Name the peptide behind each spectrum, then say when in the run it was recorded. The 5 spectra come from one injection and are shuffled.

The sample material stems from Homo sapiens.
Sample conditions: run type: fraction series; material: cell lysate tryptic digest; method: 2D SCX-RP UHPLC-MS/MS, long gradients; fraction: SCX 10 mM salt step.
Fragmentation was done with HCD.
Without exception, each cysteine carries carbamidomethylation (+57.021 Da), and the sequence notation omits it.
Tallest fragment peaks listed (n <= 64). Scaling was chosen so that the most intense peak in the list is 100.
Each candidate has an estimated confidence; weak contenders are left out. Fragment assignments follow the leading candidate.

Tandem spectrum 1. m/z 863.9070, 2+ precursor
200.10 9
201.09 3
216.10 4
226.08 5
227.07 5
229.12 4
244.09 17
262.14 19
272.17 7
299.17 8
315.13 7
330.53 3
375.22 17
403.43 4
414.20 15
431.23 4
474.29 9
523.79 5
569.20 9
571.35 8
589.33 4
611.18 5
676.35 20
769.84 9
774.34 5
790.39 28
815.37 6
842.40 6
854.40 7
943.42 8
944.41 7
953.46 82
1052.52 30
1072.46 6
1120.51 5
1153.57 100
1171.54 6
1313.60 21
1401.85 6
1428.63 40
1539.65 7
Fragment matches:
y2 +DK 262.14
y3 +I 375.22
y4 +V 474.29
y6 +SD 676.35
y7 +N 790.39
y8 +Y 953.46
y9 +V 1052.52
y10 +T 1153.57
y11 +C 1313.60
y12 +D 1428.63
b3 +VAQ 299.17
b4 +D 414.20
b7 +CTV 774.34
y13-NH3 1539.65
y13-H2O++ 769.84
int. AQ 200.10
int. QD-CO 216.10
int. ID 229.12
int. QD 244.09
int. AQD 315.13
Putative peptide: VAQDCTVYNSDVIDK (0.99)
Retention time: 66.4 min

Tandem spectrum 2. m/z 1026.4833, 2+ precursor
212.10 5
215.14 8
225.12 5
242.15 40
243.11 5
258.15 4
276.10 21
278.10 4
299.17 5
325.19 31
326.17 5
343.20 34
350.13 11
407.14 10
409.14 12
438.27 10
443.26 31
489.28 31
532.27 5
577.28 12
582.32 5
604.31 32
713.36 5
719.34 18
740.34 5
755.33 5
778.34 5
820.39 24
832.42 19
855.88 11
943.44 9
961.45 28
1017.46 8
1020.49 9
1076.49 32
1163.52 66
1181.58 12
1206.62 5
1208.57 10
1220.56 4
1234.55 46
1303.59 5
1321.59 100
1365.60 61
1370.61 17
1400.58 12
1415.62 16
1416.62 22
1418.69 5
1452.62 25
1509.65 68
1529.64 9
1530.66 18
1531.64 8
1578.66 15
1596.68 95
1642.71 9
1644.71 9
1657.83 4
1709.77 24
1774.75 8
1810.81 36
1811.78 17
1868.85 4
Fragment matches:
y4 489.28
y5 +D 604.31
y6 +D 719.34
y7 +L 832.42
y8 +E 961.45
y9 +D 1076.49
y10 +S 1163.52
y11 +A 1234.55
y12 +S 1321.59
y13 +M 1452.62
y14 +G 1509.65
y14++ 755.33
y15 +S 1596.68
y16 +L 1709.77
y17 +T 1810.81
b2 +LQ 242.15
b3 +T 343.20
b12 1220.56
y12-H2O 1303.59
y15-H2O 1578.66
b2-NH3 225.12
b3-H2O 325.19
b3-NH3 326.17
b4-H2O 438.27
b6-H2O 582.32
b7-H2O 713.36
int. TL 215.14
int. LSG 258.15
int. SGM 276.10
Putative peptide: LQTLSGMSASDELDDSQVR (0.99)
Retention time: 90.9 min

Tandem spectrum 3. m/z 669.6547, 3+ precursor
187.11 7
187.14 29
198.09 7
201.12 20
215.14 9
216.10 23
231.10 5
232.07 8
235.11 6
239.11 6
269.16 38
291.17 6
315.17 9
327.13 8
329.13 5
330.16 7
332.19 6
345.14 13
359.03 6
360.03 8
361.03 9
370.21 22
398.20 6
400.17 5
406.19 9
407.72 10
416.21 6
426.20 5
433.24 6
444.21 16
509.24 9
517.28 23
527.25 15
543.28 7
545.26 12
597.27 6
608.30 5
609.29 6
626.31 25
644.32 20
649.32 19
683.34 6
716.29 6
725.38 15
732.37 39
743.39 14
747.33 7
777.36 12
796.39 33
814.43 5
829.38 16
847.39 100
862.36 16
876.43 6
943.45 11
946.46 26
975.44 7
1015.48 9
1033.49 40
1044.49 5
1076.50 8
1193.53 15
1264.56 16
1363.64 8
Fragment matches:
y2 +HL 269.16
y3 +T 370.21
y4 +F 517.28
y6 +SQ 732.37
y7 +D 847.39
y8 +V 946.46
y9 +S 1033.49
y10 +C 1193.53
y11 +A 1264.56
y12 +V 1363.64
b2 +SI 201.12
b3 +N 315.17
b4 +T 416.21
b5 +E 545.26
b6 +V 644.32
b7 +V 743.39
b8 +A 814.43
y7-H2O 829.38
y9-H2O 1015.48
b4-H2O 398.20
b5-H2O 527.25
b6-H2O 626.31
b7-H2O 725.38
int. SV 187.11
int. NT-H2O 198.09
int. NT 216.10
int. TE 231.10
int. AC 232.07
int. TH 239.11
int. NTE-H2O 327.13
int. TEV 330.16
int. NTE 345.14
int. NTEV 444.21
Putative peptide: SINTEVVACSVDSQFTHL (0.99)
Retention time: 123.8 min

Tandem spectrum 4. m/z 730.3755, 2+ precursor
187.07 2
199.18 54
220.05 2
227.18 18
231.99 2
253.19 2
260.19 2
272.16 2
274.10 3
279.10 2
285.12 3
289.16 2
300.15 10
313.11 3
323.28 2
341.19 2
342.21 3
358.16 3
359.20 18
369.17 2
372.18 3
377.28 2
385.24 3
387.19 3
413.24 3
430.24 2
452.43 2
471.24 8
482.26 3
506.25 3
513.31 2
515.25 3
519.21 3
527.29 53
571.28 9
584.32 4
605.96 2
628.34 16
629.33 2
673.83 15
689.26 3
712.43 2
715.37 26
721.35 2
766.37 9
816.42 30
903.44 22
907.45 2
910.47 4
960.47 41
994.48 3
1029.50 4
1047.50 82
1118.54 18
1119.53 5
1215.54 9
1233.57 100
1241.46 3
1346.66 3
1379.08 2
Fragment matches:
y3 +PSR 359.20
y4 +A 430.24
y5 +P 527.29
y6 +T 628.34
y7 +S 715.37
y8 +T 816.42
y9 +S 903.44
y10 +G 960.47
y11 +S 1047.50
y12 +A 1118.54
y13 +N(+0.98) 1233.57
y14 +L 1346.66
y14++ 673.83
b2 +LL 227.18
b3 +N(+0.98) 342.21
b4 +A 413.24
y11-H2O 1029.50
y11-H2O++ 515.25
b5-H2O 482.26
a2 199.18
a4 385.24
int. N(+0.98)A 187.07
int. N(+0.98)AS 274.10
int. LN(+0.98)A 300.15
int. LN(+0.98)AS 387.19
Putative peptide: LLN(+0.98)ASGSTSTPAPSR (0.99)
Retention time: 48.9 min

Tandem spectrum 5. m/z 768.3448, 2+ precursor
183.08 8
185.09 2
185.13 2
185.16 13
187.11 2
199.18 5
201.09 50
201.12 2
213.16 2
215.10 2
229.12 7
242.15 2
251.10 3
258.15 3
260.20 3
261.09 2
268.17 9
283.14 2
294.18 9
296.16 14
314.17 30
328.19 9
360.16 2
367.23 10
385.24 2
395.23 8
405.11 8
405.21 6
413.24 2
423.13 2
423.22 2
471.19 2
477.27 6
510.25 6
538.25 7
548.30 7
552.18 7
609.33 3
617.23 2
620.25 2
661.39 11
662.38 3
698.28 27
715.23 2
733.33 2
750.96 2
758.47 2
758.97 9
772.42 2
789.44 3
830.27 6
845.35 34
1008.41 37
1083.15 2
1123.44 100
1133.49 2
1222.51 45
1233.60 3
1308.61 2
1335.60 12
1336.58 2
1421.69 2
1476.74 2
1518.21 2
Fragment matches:
y2 +FK 294.18
y3 +E 423.22
y4 +D 538.25
y5 +C 698.28
y6 +F 845.35
y7 +Y 1008.41
y8 +D 1123.44
y9 +V 1222.51
y10 +L 1335.60
b2 +EA 201.09
b3 +L 314.17
b4 +V 413.24
y3-H2O 405.21
b2-H2O 183.08
b3-H2O 296.16
b4-H2O 395.23
b5-H2O 510.25
a4 385.24
int. AL 185.13
int. LV-CO 185.16
int. VD-CO 187.11
int. LV 213.16
int. VD 215.10
int. LVD 328.19
int. CDE 405.11
int. FCD 423.13
int. FCDE 552.18
Putative peptide: EALVDYFCDEFK (0.99)
Retention time: 138.9 min